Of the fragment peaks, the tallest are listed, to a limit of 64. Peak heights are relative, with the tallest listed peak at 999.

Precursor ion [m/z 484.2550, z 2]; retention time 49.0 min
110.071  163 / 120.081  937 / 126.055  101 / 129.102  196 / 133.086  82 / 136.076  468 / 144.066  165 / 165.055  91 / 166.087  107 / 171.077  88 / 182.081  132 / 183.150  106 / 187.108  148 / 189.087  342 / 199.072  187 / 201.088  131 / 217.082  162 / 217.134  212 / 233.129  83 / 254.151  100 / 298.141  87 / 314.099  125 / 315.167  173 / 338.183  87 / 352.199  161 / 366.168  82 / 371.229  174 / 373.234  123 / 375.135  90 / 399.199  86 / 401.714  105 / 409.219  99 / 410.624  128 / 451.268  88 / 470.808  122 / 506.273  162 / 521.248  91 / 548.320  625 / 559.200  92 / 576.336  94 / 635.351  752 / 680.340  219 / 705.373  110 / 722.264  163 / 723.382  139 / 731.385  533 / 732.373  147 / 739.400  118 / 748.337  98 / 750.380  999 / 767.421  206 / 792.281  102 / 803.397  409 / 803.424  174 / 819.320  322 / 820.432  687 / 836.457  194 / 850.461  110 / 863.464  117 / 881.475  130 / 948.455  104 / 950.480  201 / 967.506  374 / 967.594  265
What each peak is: 110.071 (imm(H)) | 120.081 (imm(F)) | 201.088 (y2-NH3) | 217.134 (a2) | 298.141 (y3-NH3) | 315.167 (y3) | 401.714 (y8-H2O(2+)) | 409.219 (int. LAHS) | 506.273 (int. PLAHS) | 521.248 (y5-H2O) | 705.373 (y7-H2O) | 723.382 (y7) | 732.373 (b7-H2O) | 750.380 (b7) | 803.397 (y8-NH3) | 820.432 (y8) | 967.506 (parent)
Match: FPLAHSPQA - very likely, 95%
Elemental formula: C45H66N12O12; Error: +3.2 ppm; Bond coverage: 4 of 8; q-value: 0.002; Source protein: KAT8 regulatory NSL complex subunit 1 (KANSL1, Q7Z3B3); Organism: Homo sapiens; Order not fixed by the main ion series: L3-S6, Q8-A9

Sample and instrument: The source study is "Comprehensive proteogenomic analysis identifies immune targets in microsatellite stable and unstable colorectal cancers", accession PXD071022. Sample: Homo sapiens. Peptides analyzed as is, no protease digest. Spectra from Orbitrap Ascend.